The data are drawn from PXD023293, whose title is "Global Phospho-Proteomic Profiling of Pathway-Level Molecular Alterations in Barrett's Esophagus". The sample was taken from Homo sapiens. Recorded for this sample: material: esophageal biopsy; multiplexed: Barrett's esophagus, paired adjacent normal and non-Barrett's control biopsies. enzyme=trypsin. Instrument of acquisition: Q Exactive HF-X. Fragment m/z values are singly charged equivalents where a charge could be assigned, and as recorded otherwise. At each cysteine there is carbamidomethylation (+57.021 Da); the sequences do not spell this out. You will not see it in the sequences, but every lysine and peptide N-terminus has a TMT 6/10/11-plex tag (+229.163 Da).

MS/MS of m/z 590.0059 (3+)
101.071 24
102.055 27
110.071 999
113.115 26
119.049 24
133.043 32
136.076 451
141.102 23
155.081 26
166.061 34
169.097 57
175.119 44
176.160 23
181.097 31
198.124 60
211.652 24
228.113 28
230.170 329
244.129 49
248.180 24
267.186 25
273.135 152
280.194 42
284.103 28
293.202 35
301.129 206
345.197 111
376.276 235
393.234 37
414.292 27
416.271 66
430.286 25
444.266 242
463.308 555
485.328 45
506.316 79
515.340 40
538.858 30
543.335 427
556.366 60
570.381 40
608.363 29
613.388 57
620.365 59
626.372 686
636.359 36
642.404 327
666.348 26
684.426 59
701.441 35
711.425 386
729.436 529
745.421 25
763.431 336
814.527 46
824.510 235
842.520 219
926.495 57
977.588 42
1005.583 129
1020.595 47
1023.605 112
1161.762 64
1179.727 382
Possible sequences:
1. DVVVSLYHYSK | 99%
Formula: C77[13C]8H132N16[15N]2O22 | Error: -0.8 ppm | Species: Homo sapiens | Observed mass: 1766.996 Da
Assignments:
  110.071 imm(H)
  136.076 imm(Y)
  230.170 whole tag
  273.135 internal-YH-28
  301.129 internal-YH
  345.197 b1
  376.276 y1
  416.271 a2
  444.266 b2
  463.308 y2
  515.340 a3
  543.335 b3
  608.363 y3-18
  626.372 y3
  642.404 b4
  701.441 a5
  711.425 b5-18
  729.436 b5
  745.421 y4-18
  763.431 y4
  814.527 a6
  824.510 b6-18
  842.520 b6
  926.495 y5
  977.588 a7
  1005.583 b7